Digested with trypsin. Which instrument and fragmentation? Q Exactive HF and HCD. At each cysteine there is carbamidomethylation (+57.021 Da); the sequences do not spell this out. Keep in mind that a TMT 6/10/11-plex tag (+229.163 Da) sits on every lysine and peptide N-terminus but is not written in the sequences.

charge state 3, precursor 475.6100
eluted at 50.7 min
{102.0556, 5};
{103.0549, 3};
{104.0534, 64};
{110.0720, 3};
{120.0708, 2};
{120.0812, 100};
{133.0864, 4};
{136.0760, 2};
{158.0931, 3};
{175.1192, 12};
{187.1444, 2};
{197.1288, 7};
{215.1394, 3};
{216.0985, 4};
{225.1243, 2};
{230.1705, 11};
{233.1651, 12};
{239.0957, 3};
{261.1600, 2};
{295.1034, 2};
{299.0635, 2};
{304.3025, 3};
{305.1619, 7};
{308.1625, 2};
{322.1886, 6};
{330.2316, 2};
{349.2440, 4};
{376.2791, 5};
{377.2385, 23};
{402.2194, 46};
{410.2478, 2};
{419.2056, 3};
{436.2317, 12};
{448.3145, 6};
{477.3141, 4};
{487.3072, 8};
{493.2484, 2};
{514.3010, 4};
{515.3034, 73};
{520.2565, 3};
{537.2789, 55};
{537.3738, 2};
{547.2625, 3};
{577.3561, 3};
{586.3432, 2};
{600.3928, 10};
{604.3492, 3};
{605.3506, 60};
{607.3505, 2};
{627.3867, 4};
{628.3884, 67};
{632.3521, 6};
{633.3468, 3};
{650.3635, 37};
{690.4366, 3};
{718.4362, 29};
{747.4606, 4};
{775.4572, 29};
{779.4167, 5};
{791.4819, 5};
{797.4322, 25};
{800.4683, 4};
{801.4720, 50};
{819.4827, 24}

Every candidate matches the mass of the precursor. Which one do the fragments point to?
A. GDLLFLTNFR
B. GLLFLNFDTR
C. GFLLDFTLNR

Candidate A. The b and y ions that match come to 10 for A, 1 for B and 3 for C.

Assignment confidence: very high, 99%
Fragment assignments:
imm(F): 120.0812
y1-NH3: 158.0931
y1: 175.1192
int(LT-CO): 187.1444
int(LT-H2O): 197.1288
int(LT): 215.1394
int(TN): 216.0985
intact tag: 230.1705
int(LF-CO): 233.1651
int(LF): 261.1600
y2-NH3: 305.1619
y2: 322.1886
b2: 402.2194
y3-NH3: 419.2056
y3: 436.2317
a3: 487.3072
b3: 515.3034
y4-NH3: 520.2565
y4: 537.2789
a4: 600.3928
b4: 628.3884
y5-H2O: 632.3521
y5: 650.3635
a5: 747.4606
b5: 775.4572
y6-H2O: 779.4167
y6: 797.4322